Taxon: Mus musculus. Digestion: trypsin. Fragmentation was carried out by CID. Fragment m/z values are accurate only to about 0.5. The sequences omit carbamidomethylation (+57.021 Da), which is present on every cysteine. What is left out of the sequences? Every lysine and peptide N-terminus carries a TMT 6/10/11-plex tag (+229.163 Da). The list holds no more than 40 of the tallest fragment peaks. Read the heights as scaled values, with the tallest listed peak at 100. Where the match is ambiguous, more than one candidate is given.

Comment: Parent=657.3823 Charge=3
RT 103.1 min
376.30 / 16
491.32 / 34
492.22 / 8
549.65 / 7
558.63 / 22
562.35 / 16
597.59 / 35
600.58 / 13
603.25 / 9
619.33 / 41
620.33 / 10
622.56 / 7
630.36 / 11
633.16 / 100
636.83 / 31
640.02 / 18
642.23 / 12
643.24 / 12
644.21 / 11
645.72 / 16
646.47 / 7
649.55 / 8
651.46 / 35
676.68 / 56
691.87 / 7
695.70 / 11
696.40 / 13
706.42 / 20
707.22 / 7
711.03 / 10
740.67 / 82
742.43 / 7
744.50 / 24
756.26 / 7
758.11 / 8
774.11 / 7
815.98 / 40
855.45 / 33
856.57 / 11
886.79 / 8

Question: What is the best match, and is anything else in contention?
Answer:
  QALEALPQLASGADK 99%

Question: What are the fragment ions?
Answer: 376.30 -> y1 | 491.32 -> y2 | 492.22 -> y2 isotope | 558.63 -> y9(2+) | 562.35 -> y3 | 597.59 -> b9(2+) | 619.33 -> y4 | 620.33 -> y4 isotope | 633.16 -> b10(2+) | 651.46 -> parent-H2O(3+) | 676.68 -> b11(2+) | 706.42 -> y5 | 707.22 -> y5 isotope | 740.67 -> b13(2+) | 742.43 -> b5 | 855.45 -> b6 | 856.57 -> b6 isotope

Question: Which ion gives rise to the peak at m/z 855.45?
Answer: m/z 855.45 represents b6, namely the first 6 residues (QALEAL), charge 1+.

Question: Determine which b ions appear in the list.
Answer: b5, b6, b9, b10, b11 and b13.

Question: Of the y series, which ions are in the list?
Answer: y1, y2, y3, y4, y5 and y9.

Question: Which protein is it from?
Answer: Exocyst complex component 2 (Exoc2, Q9D4H1), residues 879 to 893.